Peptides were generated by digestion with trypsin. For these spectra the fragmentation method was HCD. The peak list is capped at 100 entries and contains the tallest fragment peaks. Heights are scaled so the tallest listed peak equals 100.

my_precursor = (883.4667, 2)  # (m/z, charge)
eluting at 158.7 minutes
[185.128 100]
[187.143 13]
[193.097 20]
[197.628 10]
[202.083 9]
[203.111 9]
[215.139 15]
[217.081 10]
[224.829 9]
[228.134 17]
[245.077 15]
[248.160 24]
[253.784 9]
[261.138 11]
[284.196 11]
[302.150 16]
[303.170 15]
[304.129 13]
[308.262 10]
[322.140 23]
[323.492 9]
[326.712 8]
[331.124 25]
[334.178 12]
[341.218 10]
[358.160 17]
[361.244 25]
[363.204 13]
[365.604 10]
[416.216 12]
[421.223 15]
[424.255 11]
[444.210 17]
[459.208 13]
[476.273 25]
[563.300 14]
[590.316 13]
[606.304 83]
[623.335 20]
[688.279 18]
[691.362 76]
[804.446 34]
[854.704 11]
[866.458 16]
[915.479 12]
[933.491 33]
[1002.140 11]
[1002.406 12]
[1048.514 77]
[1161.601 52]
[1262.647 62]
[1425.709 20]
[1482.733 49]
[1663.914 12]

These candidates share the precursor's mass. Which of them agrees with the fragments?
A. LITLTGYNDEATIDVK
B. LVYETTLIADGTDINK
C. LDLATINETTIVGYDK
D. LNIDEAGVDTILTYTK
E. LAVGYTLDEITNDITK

Candidate E. The b and y ions that match come to 0 for A, 2 for B, 0 for C, 4 for D and 15 for E.

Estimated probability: 0.99
Identified fragments:
185.128	b2
187.143	int(TL-CO)
215.139	int(TL)
217.081	int(DE-CO)
228.134	int(AVG)
245.077	int(DE)
248.160	y2
284.196	b3
304.129	int(GYT-H2O)
322.140	int(GYT)
331.124	int(TND)
341.218	b4
358.160	int(LDE)
361.244	y3
444.210	int(ITND)
459.208	int(TLDE)
476.273	y4
590.316	y5
691.362	y6
804.446	y7
915.479	y8-H2O
933.491	y8
1048.514	y9
1161.601	y10
1262.647	y11
1425.709	y12
1482.733	y13